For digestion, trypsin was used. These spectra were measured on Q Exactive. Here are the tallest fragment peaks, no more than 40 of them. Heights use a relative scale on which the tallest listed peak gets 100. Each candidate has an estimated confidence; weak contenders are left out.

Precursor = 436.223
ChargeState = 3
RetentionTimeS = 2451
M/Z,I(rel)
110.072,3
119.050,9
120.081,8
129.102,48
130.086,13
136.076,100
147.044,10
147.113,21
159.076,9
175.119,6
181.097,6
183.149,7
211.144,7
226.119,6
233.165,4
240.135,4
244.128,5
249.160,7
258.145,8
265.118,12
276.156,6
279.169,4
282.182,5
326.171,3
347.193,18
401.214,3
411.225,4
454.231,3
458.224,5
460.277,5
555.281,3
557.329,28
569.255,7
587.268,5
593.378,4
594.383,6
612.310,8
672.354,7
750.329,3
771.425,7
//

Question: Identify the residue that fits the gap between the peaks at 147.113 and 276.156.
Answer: Between the peaks lies a gap of 129.043, matching glutamate (E), for which the residue mass is 129.043.

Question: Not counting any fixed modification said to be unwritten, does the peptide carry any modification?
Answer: No, none.

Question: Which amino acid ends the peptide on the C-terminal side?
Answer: Residue: lysine (K).

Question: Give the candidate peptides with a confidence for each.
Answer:
  YEDKVDPLAEK (prob. 0.99)

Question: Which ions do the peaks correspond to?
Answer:
mz,ion
136.076,imm Y
129.102,y1-H2O
557.329,y5
147.113,y1
347.193,y3
130.086,y1-NH3
265.118,a2
258.145,y2-H2O
183.149,int(PL-CO)
211.144,int(PL)
672.354,y6
771.425,y7
276.156,y2
458.224,int(DKVD)
244.128,int(DK)
460.277,y4
282.182,int(PLA)
411.225,int(PLAE)
279.169,y5++
750.329,b6
326.171,int(DPL)

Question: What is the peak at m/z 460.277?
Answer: Assignment for m/z 460.277: y4, i.e. the last 4 residues (LAEK), charge 1+.

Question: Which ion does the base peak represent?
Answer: Assignment for m/z 136.076: imm Y, i.e. the immonium ion of tyrosine.

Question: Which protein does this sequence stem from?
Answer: Reticulon-like protein (LOC101259083, A0A3Q7IC50), residues 222 to 232; the same sequence is also encoded elsewhere (other genes: 1).

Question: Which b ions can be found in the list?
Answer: b6.